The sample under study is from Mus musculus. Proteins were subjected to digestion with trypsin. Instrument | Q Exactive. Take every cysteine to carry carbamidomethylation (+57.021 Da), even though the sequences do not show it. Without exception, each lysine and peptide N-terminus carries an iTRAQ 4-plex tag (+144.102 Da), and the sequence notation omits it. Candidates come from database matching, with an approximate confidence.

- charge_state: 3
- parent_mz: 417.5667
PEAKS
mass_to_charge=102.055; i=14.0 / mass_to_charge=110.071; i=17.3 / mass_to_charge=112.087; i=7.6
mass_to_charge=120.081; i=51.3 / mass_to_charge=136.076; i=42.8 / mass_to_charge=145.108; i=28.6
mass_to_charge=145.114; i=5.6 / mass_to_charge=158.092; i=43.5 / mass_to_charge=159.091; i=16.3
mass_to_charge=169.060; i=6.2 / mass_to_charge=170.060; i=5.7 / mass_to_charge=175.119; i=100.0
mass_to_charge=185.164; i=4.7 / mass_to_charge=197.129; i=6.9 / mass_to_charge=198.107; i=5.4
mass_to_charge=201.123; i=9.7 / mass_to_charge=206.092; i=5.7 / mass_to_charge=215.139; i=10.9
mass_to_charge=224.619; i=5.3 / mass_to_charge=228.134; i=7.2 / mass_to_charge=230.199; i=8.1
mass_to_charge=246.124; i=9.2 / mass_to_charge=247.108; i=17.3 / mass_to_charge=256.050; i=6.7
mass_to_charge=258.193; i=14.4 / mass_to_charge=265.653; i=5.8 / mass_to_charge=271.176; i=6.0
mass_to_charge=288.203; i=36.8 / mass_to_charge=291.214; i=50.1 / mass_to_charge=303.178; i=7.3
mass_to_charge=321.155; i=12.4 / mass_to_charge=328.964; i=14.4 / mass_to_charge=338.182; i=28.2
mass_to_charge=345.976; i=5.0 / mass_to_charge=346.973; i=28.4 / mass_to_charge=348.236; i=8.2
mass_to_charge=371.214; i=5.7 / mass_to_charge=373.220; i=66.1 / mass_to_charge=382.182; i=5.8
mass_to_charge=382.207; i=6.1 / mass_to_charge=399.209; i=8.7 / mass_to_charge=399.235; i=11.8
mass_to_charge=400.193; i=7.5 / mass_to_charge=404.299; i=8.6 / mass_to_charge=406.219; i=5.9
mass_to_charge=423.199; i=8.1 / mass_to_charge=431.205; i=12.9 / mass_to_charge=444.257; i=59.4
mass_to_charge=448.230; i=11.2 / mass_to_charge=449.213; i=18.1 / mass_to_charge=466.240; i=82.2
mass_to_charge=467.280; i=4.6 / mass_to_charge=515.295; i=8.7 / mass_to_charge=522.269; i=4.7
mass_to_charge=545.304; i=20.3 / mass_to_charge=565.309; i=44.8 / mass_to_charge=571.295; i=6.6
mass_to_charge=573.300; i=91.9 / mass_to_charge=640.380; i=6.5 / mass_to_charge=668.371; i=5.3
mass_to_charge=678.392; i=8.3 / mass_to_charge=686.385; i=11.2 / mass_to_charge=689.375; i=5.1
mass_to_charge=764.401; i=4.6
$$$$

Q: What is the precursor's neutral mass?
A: M = (m/z − 1.00728) × 3 = 1249.678 Da.

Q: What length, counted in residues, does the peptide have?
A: Residues: 9.

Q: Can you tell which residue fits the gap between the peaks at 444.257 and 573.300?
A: Gap of 129.043 observed, consistent with residue mass 129.043 for glutamate (E).

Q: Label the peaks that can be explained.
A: 175.119 = y1 +R, 338.182 = y2 +Y, 466.240 = y3 +Q, 565.309 = y4 +V, 678.392 = y5 +L, 258.193 = b1 +L, 373.220 = b2 +D, 444.257 = b3 +A, 573.300 = b4 +E, 686.385 = b5 +L, 158.092 = y1-NH3, 321.155 = y2-NH3, 448.230 = y3-H2O, 449.213 = y3-NH3, 668.371 = b5-H2O, 230.199 = a1, 545.304 = a4, 228.134 = VQ internal, 102.055 = E immonium, 112.087 = R-NH3 immonium, 136.076 = Y immonium, 145.108 = intact tag

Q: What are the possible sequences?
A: LDAELVQYR [near certain]